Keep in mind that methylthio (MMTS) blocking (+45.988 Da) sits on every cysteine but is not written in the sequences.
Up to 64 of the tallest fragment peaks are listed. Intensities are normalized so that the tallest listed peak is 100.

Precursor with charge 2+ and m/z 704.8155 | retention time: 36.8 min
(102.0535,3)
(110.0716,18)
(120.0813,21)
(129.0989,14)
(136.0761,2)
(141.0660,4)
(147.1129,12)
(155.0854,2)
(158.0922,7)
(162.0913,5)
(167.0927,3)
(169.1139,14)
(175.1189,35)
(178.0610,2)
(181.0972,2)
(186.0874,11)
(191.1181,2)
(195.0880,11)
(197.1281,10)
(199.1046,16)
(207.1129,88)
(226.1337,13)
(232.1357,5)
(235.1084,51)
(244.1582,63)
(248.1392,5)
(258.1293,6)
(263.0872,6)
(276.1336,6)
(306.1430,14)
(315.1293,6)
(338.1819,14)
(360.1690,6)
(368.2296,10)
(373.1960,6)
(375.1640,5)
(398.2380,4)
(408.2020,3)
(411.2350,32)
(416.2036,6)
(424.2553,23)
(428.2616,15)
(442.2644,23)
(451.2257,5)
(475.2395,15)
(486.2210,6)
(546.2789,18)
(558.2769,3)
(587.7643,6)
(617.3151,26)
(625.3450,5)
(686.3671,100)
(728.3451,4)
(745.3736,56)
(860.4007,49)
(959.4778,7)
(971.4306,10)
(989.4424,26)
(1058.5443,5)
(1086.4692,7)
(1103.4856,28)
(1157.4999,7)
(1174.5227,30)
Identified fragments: [(102.0535, "E immonium"), (110.0716, "H immonium"), (120.0813, "F immonium"), (136.0761, "Y immonium"), (158.0922, "y1-NH3"), (175.1189, "y1"), (186.0874, "internal AN"), (207.1129, "a2"), (235.1084, "b2"), (306.1430, "b3"), (315.1293, "internal ANE"), (338.1819, "y2"), (475.2395, "y3"), (486.2210, "y9-H2O++"), (546.2789, "y4"), (587.7643, "y11++"), (617.3151, "y5"), (728.3451, "y7-NH3"), (745.3736, "y7"), (860.4007, "y8"), (971.4306, "y9-H2O"), (989.4424, "y9"), (1086.4692, "y10-NH3"), (1103.4856, "y10"), (1157.4999, "y11-NH3"), (1174.5227, "y11")]
Candidate: SFANEDGAAAHYR
ID confidence: near certain
Formula: C60H85N19O21; Calculated monoisotopic mass: 1407.6167 Da; Bond coverage: 10 of 12; Taxon: Gallus gallus

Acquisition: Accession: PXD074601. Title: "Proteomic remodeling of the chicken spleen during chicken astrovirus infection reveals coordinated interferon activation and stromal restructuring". Species sampled: Gallus gallus. The study asks how chicken astrovirus infection, linked to white chick syndrome, changes the spleen proteome. Twenty-one-day-old specific-pathogen-free White Leghorn chickens were orally infected with the virus or given PBS, and spleens taken 4 days later were compared by label-free quantitative proteomics and integrated with earlier RNA-seq data. Sample details: strain: specific-pathogen-free White Leghorn; material: spleen; time: 4 days post-infection. Proteins were subjected to digestion with trypsin. Run on Q Exactive.